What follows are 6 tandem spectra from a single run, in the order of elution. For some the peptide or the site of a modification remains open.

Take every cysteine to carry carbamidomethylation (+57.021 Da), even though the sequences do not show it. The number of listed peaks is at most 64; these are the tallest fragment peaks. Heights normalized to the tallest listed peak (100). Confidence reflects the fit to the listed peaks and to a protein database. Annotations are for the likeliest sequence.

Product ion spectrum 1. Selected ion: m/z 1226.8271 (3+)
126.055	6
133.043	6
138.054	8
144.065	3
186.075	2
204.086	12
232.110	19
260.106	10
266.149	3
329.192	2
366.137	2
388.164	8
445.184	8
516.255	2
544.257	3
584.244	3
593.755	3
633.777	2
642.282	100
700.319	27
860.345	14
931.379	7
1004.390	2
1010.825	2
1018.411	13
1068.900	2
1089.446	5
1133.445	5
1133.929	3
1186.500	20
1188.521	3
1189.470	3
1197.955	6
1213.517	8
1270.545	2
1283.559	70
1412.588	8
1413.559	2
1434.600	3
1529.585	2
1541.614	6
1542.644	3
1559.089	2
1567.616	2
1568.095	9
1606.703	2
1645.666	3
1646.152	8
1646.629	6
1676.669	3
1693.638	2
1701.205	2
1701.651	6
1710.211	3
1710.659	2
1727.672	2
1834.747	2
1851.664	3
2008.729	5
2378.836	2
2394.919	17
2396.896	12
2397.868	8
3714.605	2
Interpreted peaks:
* 329.192 = y3 +GPR
* 700.319 = y7
* 860.345 = y8 +C
* 931.379 = y9 +A
* 1018.411 = y10 +S
* 1089.446 = y11 +A
* 1186.500 = y12 +P
* 593.755 = y12²⁺
* 1283.559 = y13 +P
* 642.282 = y13²⁺
* 1412.588 = y14 +E
* 1567.616 = y29²⁺
* 1645.666 = y31²⁺ +GV
* 260.106 = b2 +CV
* 388.164 = b3 +Q
* 445.184 = b4 +G
* 544.257 = b5 +V
* 1213.517 = b10
* 1270.545 = b11 +G
* 1676.669 = b15
* 1133.445 = b20²⁺
* 2394.919 = b21 +E
* 1197.955 = b21²⁺
* 633.777 = y13-NH3²⁺
* 1559.089 = y29-NH3²⁺
* 1701.205 = y32-NH3²⁺
* 1189.470 = b21-NH3²⁺
* 1529.585 = b28-NH3²⁺
* 133.043 = a1
* 232.110 = a2
* 516.255 = a5
* 266.149 = internal-PPA
* 584.244 = internal-PPASAC
Call: CVQGVCLCHVGYGGEDCGQEEPPASACPGGCGPR isolated at M+1
Certainty: 0.85
Chemical formula: C146H225N47O53S6 | Precursor neutral mass: 3677.459 Da (M+1 peak) | Order not shown by the fragments: C1-V2, C6-V10, Y12-E15, D16-E20, P28-C31, G32-R34

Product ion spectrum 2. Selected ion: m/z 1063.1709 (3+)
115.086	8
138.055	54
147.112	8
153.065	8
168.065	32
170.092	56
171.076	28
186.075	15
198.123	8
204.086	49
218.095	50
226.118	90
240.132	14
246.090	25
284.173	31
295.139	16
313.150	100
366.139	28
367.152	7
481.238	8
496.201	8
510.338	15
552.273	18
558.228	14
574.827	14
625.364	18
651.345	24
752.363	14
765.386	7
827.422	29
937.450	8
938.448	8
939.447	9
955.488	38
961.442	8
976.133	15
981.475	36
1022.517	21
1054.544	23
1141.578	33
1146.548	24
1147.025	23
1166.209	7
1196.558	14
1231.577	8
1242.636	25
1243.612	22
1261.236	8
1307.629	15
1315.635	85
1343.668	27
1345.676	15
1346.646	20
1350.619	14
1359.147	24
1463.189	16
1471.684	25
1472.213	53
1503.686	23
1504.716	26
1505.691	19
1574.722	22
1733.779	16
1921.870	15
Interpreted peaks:
* 147.112 = y1 +K
* 284.173 = y2 +H
* 510.338 = y4 +LL
* 625.364 = y5 +D
* 827.422 = y7 +SD
* 955.488 = y8 +Q
* 1054.544 = y9 +V
* 1141.578 = y10 +S
* 1242.636 = y11 +T
* 1343.668 = y12 +T
* 1503.686 = y13 +C
* 752.363 = y13²⁺
* 1574.722 = y14 +A
* 1146.548 = y22²⁺
* 1231.577 = y24²⁺ +AV
* 1315.635 = y26²⁺ +PA
* 1359.147 = y27²⁺ +S
* 1471.684 = y29²⁺ +PQ
* 981.475 = y29³⁺
* 246.090 = b2 +NM
* 558.228 = b5 +PQS
* 938.448 = y8-NH3
* 1350.619 = y27-NH3²⁺
* 1463.189 = y29-NH3²⁺
* 218.095 = a2
* 240.132 = internal-PAA
* 295.139 = internal-PQS-H2O
* 313.150 = internal-PQS
* 481.238 = internal-PQSPA
* 552.273 = internal-PQSPAA
* 939.447 = y8-NH3 M+1
Call: NMPQSPAAVNTGVSTSAACTTSVQSDDLLHK
Certainty: 0.99
Chemical formula: C130H215N39O50S2 | Precursor mass error: -0.4 ppm | Precursor neutral mass: 3186.491 Da | Order not shown by the fragments: N1-M2, P3-Q4, P6-A7, A8-V9, N10-A17, S25-D26

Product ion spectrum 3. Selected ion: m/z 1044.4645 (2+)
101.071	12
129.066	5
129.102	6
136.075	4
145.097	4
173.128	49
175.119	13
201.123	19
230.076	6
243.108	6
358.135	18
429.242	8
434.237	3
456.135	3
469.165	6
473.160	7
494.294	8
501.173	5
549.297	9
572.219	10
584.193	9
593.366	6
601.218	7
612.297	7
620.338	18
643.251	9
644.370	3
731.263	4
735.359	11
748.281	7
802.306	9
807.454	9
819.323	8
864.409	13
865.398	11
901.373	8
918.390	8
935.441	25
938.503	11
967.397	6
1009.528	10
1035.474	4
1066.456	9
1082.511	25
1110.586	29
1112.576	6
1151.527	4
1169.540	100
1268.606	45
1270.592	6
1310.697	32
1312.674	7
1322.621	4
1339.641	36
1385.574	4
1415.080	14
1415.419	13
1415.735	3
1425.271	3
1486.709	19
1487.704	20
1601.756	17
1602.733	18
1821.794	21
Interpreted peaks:
* 175.119 = y1 +R
* 549.297 = y5
* 620.338 = y6 +A
* 735.359 = y7 +D
* 864.409 = y8 +E
* 935.441 = y9 +A
* 1082.511 = y10 +F
* 1169.540 = y11 +S
* 1268.606 = y12 +V
* 1339.641 = y13 +A
* 1486.709 = y14 +F
* 1601.756 = y15 +D
* 865.398 = y16²⁺ +Q
* 129.066 = b2 +GA
* 243.108 = b3 +N
* 358.135 = b4 +D
* 601.218 = b6 +QD
* 748.281 = b7 +F
* 819.323 = b8 +A
* 918.390 = b9 +V
* 1151.527 = y11-H2O
* 1322.621 = y13-NH3
* 469.165 = b5-NH3
* 584.193 = b6-NH3
* 731.263 = b7-NH3
* 802.306 = b8-NH3
* 901.373 = b9-NH3
* 101.071 = a2
* 173.128 = internal-SL-CO
* 201.123 = internal-SL
* 230.076 = internal-ND
* 473.160 = internal-NDQD
* 1487.704 = y14 M+1
Call: GANDQDFAVSFAEDASSSLR isolated at M+1
Certainty: 0.90
Chemical formula: C87H131N25O35 | Precursor neutral mass: 2086.914 Da (M+1 peak) | Order not shown by the fragments: G1-A2, S16-L19

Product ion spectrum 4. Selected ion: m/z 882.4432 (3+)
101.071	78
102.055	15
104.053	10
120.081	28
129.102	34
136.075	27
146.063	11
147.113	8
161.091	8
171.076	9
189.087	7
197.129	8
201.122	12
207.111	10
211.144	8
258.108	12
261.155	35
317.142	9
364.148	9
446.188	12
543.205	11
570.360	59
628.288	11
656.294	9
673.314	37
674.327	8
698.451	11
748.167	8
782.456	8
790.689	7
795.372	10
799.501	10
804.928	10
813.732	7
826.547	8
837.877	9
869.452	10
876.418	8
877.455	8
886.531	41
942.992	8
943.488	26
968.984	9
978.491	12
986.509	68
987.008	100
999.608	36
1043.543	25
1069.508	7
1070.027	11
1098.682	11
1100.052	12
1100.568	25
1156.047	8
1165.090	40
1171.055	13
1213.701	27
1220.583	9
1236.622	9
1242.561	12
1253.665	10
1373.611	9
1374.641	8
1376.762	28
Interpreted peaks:
* 147.113 = y1 +K
* 261.155 = y2 +N
* 570.360 = y5 +PVL
* 698.451 = y6 +K
* 799.501 = y7 +T
* 886.531 = y8 +S
* 999.608 = y9 +L
* 1098.682 = y10 +V
* 1213.701 = y11 +D
* 1376.762 = y12 +Y
* 804.928 = y14²⁺ +TM
* 869.452 = y15²⁺ +E
* 942.992 = y16²⁺ +F
* 986.509 = y17²⁺ +S
* 1100.052 = y19²⁺ +NI
* 189.087 = b2 +TS
* 317.142 = b3 +Q
* 446.188 = b4 +E
* 673.314 = b6 +NI
* 129.102 = y1-H2O
* 171.076 = b2-H2O
* 543.205 = b5-NH3
* 656.294 = b6-NH3
* 161.091 = a2
* 876.418 = p-NH3³⁺
* 197.129 = internal-PV
* 201.122 = internal-IS
* 258.108 = internal-QE
* 364.148 = internal-SFE
* 101.071 = immonium Q
* 102.055 = immonium E
* 104.053 = immonium M
* 120.081 = immonium F
* 136.075 = immonium Y
* 943.488 = y16²⁺ M+1
* 987.008 = y17²⁺ M+1
Call: TSQENISFETMYDVLSTKPVLNK isolated at M+1
Certainty: 0.85
Next best: TSQEN[Deamidated]ISFETMYDVLSTKPVLNK - 0.05
Deamidation and a 13C precursor both add about 1 Da.
Chemical formula: C116H186N28O40S | Precursor neutral mass: 2644.308 Da (M+1 peak) | Order not shown by the fragments: T1-S2, N5-I6, T10-M11, P19-L21

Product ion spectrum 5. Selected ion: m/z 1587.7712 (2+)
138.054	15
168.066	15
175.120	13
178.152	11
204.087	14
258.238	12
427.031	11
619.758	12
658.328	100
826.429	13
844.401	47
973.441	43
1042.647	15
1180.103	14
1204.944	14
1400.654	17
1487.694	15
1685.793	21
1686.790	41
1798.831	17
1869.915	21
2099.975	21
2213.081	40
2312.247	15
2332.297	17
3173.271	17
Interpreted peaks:
* 175.120 = y1 +R
* 658.328 = y5
* 844.401 = y6 +W
* 973.441 = y7 +E
* 1400.654 = y11
* 1487.694 = y12 +S
* 1686.790 = y14 +AQ
* 2099.975 = y18
* 2213.081 = y19 +L
Call: GMDLEETSVLTQALAQSGQ[Deamidated]QLEWPEAWR
Certainty: 0.50
Next best: GMDLEETSVLTQALAQSGQQ[Deamidated]LEWPEAWR - 0.35
Localization is not certain.
Precursor neutral mass: 3173.528 Da

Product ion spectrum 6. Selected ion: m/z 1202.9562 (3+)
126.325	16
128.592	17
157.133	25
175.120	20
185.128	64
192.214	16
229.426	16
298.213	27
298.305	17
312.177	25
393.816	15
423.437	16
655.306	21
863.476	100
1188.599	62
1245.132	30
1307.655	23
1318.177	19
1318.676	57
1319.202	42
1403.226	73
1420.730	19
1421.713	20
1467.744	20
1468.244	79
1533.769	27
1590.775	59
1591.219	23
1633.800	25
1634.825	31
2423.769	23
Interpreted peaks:
* 175.120 = y1 +R
* 312.177 = y2 +H
* 863.476 = y7
* 1307.655 = y11
* 1420.730 = y12 +I
* 1318.177 = y24²⁺
* 1403.226 = y26²⁺ +GL
* 1467.744 = y27²⁺ +E
* 185.128 = b2 +AL
* 298.213 = b3 +L
* 655.306 = b6-NH3
* 157.133 = a2
* 1318.676 = y24²⁺ M+1
* 1468.244 = y27²⁺ M+1
Call: ALLENMEGLFLAVDEIVDGGVILESDPQQVVHR isolated at M+1
Certainty: 0.85
Chemical formula: C159H257N41O52S | Precursor neutral mass: 3605.847 Da (M+1 peak) | Order not shown by the fragments: A1-L2, E4-M6, G8-L9, F10-V21, L23-D26, P27-V31

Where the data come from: The specimen is from Homo sapiens. Sample details: fraction: 02. Enzyme: trypsin. Fragmented by HCD.